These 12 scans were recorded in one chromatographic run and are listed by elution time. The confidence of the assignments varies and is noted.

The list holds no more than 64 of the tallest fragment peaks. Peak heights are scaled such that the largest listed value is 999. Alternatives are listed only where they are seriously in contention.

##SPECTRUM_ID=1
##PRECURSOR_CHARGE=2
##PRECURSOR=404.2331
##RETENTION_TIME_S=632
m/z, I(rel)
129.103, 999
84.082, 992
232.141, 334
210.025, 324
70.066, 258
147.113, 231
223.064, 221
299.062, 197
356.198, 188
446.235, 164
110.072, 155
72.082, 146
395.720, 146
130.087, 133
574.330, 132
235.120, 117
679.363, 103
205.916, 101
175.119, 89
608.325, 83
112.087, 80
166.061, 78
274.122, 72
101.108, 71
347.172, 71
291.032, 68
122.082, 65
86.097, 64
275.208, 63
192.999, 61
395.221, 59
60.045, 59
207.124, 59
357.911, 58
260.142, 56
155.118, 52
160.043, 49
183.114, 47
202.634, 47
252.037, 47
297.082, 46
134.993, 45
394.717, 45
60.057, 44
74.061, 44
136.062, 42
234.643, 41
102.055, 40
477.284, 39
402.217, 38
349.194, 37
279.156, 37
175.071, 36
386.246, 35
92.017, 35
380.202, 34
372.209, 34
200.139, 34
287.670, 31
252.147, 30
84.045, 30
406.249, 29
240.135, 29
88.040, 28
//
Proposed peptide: KAMAMKK (fairly high)
Formula: C34H66N10O8S2
Mass error: +1.2 ppm
Intensity explained: 42%
Bond coverage: 6 of 6
Fragment ions: 147.113 [y_1 +K], 275.208 [y_2 +K], 406.249 [y_3 +M], 477.284 [y_4 +A], 608.325 [y_5 +M], 679.363 [y_6 +A], 200.139 [b_2 +KA], 402.217 [b_4 +MA], 129.103 [y_1-H2O], 130.087 [y_1-NH3], 183.114 [b_2-NH3], 101.108 [a_1], 395.720 [parent-NH3^2+], 84.082 [K-NH3 immonium]

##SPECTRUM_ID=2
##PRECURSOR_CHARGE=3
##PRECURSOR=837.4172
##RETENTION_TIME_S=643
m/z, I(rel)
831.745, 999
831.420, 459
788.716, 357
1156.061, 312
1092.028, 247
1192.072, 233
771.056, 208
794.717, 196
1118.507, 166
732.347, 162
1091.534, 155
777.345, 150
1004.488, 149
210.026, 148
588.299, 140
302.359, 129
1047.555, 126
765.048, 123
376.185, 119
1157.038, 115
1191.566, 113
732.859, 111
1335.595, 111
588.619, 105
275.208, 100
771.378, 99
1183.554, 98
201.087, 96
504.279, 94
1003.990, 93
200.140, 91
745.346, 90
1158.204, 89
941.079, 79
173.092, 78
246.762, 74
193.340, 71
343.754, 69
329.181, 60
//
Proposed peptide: KAEGGGGGGRPGAPAAGDGKTEQKGGDK (low)
Fragment ions: 376.185 [y_4], 504.279 [y_5 +K], 1047.555 [y_10], 1091.534 [y_25^2+], 1156.061 [y_26^2+ +E], 1191.566 [y_27^2+ +A], 794.717 [y_27^3+], 200.140 [b_2 +KA], 329.181 [b_3 +E], 732.347 [b_18^2+], 1003.990 [b_23^2+], 831.420 [parent-H2O^3+], 831.745 [parent-NH3^3+], 173.092 [AE-CO internal], 201.087 [AE internal], 1004.488 [b_23^2+ M+1], 1092.028 [y_25^2+ M+1], 1192.072 [y_27^2+ M+1]

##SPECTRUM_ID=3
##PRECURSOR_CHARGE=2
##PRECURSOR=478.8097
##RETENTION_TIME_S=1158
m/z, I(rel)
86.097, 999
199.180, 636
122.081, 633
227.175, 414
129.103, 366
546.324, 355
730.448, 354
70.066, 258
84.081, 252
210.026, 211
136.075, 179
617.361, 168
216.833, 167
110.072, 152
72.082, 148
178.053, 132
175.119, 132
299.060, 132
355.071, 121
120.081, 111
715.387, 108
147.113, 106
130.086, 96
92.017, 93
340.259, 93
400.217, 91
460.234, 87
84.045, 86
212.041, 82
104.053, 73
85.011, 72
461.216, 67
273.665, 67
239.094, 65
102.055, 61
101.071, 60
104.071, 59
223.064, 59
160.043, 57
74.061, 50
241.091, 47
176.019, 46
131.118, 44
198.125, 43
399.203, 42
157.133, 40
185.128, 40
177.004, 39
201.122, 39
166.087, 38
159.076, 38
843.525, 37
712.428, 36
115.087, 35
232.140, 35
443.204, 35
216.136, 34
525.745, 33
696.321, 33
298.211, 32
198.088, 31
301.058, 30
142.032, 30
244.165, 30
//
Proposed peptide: LLLAPSSKK (high)
Formula: C44H81N11O12
Mass error: -1.8 ppm
Intensity explained: 54%
Bond coverage: 5 of 8
Fragment ions: 147.113 [y_1 +K], 546.324 [y_5], 273.665 [y_5^2+], 617.361 [y_6 +A], 730.448 [y_7 +L], 843.525 [y_8 +L], 227.175 [b_2 +LL], 340.259 [b_3 +L], 129.103 [y_1-H2O], 130.086 [y_1-NH3], 216.136 [y_4-H2O^2+], 712.428 [y_7-H2O], 199.180 [a_2], 157.133 [LA-CO internal], 185.128 [LA internal], 298.211 [LLA internal], 400.217 [PSSK internal], 70.066 [P immonium], 84.081 [K-NH3 immonium], 86.097 [L/I immonium]

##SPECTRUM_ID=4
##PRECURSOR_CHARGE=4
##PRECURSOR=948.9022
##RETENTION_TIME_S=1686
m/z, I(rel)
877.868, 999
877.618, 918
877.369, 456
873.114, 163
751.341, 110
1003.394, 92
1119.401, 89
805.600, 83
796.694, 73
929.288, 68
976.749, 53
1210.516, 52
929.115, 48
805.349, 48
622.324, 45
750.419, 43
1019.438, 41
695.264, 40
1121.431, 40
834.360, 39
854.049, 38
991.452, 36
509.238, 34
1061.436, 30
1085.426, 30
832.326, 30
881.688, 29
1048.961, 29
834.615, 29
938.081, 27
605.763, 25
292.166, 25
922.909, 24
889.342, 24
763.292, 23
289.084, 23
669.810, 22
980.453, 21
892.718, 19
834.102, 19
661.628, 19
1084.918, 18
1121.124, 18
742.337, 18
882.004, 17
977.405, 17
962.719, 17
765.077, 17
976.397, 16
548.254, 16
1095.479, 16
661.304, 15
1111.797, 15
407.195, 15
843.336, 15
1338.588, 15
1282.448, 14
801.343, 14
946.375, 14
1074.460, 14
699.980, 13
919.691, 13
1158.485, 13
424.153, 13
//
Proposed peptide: not identified

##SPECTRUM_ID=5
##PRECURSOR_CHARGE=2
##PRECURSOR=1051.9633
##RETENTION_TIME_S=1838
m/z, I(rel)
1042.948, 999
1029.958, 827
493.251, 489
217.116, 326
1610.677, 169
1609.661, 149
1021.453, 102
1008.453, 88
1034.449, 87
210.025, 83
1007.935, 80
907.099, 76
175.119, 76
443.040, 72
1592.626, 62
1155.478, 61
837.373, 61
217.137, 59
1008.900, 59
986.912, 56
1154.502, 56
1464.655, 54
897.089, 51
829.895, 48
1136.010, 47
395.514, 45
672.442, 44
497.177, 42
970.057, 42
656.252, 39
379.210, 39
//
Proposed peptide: unassigned

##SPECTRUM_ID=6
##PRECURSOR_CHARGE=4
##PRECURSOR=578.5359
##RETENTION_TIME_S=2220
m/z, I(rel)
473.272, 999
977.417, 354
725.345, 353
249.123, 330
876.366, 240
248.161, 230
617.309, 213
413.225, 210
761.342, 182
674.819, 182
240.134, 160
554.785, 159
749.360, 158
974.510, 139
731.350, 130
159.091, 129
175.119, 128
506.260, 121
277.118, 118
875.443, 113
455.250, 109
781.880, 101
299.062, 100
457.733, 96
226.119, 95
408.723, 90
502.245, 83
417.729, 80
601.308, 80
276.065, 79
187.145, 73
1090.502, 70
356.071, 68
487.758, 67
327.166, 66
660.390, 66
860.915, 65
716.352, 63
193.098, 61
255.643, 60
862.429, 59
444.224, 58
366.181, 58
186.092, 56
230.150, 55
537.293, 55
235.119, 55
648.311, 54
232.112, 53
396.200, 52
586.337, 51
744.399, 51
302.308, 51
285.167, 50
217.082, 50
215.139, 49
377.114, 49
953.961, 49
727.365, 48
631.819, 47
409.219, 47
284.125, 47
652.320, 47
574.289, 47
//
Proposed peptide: no peptide assigned

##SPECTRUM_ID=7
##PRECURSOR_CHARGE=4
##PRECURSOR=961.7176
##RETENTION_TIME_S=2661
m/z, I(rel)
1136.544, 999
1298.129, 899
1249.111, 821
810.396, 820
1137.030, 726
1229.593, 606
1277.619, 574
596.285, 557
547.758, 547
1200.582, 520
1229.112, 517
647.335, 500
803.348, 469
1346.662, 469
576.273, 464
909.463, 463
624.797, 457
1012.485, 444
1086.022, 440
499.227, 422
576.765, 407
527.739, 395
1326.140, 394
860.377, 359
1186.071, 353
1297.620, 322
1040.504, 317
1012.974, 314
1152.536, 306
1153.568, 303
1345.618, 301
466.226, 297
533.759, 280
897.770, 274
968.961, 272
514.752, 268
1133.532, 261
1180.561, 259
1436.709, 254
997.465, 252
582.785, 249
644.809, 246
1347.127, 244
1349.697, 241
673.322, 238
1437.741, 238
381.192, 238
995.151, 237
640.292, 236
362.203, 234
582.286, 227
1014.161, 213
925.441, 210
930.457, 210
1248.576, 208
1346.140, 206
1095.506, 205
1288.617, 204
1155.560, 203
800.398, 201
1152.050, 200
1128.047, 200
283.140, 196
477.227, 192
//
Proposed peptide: no reliable match

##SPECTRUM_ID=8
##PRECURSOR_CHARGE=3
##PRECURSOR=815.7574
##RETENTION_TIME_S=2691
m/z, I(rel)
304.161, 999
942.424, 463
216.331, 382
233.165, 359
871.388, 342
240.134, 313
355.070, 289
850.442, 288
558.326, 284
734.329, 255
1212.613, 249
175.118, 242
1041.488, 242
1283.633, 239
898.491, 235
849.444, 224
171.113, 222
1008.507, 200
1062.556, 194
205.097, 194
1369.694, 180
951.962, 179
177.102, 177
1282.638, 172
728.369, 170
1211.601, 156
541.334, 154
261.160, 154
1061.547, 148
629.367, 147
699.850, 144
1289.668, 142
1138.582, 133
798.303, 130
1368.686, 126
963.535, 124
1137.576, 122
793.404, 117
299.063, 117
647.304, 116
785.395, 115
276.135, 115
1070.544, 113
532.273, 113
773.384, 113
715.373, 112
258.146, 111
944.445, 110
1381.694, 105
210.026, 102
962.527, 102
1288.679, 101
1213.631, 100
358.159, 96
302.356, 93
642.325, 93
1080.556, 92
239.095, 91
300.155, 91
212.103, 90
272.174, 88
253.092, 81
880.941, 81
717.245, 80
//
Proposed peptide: unidentified

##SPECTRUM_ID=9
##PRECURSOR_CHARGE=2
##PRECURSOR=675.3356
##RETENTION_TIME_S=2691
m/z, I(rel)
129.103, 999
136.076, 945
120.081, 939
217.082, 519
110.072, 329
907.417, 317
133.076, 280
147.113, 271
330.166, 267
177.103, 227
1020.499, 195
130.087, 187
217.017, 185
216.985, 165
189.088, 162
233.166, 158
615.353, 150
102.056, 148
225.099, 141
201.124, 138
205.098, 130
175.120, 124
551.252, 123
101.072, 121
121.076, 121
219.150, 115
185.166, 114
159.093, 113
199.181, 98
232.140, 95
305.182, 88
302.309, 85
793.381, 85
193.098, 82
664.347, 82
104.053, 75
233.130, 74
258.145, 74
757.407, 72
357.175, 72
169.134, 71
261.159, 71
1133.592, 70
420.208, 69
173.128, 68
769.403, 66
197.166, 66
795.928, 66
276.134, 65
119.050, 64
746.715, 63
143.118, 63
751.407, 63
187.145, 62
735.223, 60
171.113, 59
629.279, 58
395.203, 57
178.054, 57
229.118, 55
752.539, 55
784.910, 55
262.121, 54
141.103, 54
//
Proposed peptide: SELLNELMDSAK (high)
Formula: C56H96N14O22S
Mass error: +1.6 ppm
Intensity explained: 37%
Bond coverage: 8 of 11
Fragment ions: 147.113 [y_1 +K], 305.182 [y_3 +SA], 420.208 [y_4 +D], 551.252 [y_5 +M], 793.381 [y_7 +EL], 907.417 [y_8 +N], 1020.499 [y_9 +L], 1133.592 [y_10 +L], 217.082 [b_2 +SE], 330.166 [b_3 +L], 129.103 [y_1-H2O], 130.087 [y_1-NH3], 201.124 [y_2-NH3], 189.088 [a_2], 357.175 [LNE internal], 102.056 [E immonium], 104.053 [M immonium]

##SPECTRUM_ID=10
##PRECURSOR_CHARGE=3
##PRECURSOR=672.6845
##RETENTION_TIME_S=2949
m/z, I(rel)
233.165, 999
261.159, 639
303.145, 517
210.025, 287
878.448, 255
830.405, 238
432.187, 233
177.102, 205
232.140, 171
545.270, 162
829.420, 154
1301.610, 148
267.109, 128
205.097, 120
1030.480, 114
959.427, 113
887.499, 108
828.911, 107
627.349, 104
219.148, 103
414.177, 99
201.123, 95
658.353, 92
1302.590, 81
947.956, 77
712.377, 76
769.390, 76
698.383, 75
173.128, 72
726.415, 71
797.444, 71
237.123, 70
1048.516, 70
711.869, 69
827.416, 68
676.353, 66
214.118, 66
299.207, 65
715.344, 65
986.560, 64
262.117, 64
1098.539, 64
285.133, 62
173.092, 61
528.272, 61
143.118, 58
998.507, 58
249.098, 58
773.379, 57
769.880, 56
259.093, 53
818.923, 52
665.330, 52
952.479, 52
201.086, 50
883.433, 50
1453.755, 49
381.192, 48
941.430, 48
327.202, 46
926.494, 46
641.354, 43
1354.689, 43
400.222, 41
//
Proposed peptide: unassigned

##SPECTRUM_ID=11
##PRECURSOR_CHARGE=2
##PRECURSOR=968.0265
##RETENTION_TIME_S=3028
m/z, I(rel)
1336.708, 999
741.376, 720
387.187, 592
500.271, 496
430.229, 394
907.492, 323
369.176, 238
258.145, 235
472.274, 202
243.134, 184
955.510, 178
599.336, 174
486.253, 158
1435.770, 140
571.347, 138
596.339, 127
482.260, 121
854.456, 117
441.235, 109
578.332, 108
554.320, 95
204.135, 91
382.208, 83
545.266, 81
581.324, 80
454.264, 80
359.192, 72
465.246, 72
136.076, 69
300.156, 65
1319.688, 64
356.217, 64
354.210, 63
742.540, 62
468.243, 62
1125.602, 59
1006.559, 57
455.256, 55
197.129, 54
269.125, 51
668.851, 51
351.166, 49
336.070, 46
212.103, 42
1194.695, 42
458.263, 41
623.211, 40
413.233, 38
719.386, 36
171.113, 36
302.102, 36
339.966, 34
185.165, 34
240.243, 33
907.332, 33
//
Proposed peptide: LEGSLQTHFLLSSLHPR (very low)
Fragment ions: 1435.770 [y_12], 243.134 [b_2 +LE], 300.156 [b_3 +G], 387.187 [b_4 +S], 500.271 [b_5 +L], 369.176 [b_4-H2O], 482.260 [b_5-H2O], 359.192 [a_4], 472.274 [a_5], 258.145 [GSL internal], 430.229 [SLQT internal]

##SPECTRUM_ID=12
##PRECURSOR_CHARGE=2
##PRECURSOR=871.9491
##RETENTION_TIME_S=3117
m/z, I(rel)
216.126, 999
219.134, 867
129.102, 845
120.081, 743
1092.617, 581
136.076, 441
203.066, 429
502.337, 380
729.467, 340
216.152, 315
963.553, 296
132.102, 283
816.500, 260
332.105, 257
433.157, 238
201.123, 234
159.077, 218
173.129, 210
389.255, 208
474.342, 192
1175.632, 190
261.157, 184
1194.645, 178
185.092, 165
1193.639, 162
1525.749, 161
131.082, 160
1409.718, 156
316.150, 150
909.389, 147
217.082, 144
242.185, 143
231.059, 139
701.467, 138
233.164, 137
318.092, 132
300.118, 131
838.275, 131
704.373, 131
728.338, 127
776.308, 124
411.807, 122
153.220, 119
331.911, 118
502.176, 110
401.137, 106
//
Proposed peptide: GTEIFEYSSK(ac)GLLTR (very low); else MSLNERFTNM(ox)LKNK as its M+1 isotope (very low)
More than one peptide fits the precursor and some of the fragments.
Fragment ions, taking the likeliest candidate: 389.255 [y_3 +LTR], 502.337 [y_4 +L], 729.467 [y_6 +K(ac)G], 816.500 [y_7 +S], 159.077 [b_2 +GT], 131.082 [a_2], 120.081 [F immonium], 136.076 [Y immonium]

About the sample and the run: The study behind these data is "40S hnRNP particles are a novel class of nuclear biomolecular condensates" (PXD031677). Material from Homo sapiens was analysed. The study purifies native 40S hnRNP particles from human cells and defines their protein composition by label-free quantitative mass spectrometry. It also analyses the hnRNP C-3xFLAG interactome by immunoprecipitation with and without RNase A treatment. The proteins were cleaved with trypsin.